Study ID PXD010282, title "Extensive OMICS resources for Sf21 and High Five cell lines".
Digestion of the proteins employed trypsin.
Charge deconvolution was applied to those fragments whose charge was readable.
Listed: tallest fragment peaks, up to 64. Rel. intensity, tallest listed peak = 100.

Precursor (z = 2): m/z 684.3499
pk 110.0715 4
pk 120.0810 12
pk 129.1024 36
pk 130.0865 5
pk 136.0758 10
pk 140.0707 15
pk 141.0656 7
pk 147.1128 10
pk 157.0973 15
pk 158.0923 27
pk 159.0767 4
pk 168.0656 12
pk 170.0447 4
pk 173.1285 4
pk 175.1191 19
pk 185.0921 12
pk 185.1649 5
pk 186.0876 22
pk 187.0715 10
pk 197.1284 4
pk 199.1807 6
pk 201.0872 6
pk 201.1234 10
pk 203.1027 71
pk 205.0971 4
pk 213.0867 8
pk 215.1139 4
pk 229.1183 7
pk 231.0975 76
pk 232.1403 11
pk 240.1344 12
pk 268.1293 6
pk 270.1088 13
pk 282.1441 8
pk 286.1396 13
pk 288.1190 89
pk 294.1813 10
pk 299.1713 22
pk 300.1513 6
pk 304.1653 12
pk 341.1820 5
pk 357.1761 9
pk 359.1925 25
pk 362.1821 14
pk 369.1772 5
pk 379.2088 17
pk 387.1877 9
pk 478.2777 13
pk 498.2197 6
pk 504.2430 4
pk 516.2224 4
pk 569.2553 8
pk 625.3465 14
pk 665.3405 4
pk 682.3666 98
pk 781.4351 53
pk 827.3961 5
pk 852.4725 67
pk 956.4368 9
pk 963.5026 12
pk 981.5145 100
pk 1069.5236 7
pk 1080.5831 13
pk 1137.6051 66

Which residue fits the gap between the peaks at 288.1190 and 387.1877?
The gap is 99.0687, which matches valine (V), residue mass 99.0684.

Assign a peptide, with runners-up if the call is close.
TEGVEAVGFVFGR
Reliability: 99%

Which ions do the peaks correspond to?
120.0810 F immonium | 129.1024 GV-CO internal | 157.0973 GV internal | 158.0923 y1-NH3 | 159.0767 EG-CO internal | 175.1191 y1 | 187.0715 EG internal | 201.0872 EA internal | 201.1234 VE-CO internal | 203.1027 a2 | 205.0971 GF internal | 213.0867 b2-H2O | 215.1139 y2-NH3 | 229.1183 VE internal | 231.0975 b2 | 232.1403 y2 | 268.1293 EGV-H2O internal | 270.1088 b3-H2O | 286.1396 EGV internal | 288.1190 b3 | 304.1653 VGF internal | 357.1761 GVEA internal | 359.1925 a4 | 362.1821 y3-NH3 | 369.1772 b4-H2O | 379.2088 y3 | 387.1877 b4 | 478.2777 y4 | 498.2197 b5-H2O | 569.2553 b6-H2O | 625.3465 y5 | 665.3405 y6-NH3 | 682.3666 y6 | 781.4351 y7 | 852.4725 y8 | 963.5026 y9-H2O | 981.5145 y9 | 1080.5831 y10 | 1137.6051 y11

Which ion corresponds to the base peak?
m/z 981.5145 is assigned as y9, that is, the last 9 residues (EAVGFVFGR), charge 1+.

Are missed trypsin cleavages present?
Missed sites: 0.

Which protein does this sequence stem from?
Uncharacterized protein LOC118276642 (LOC118276642, A0A9R0DYB3, Spodoptera frugiperda), residues 1090 to 1102 (other genes whose proteins hold it: 2).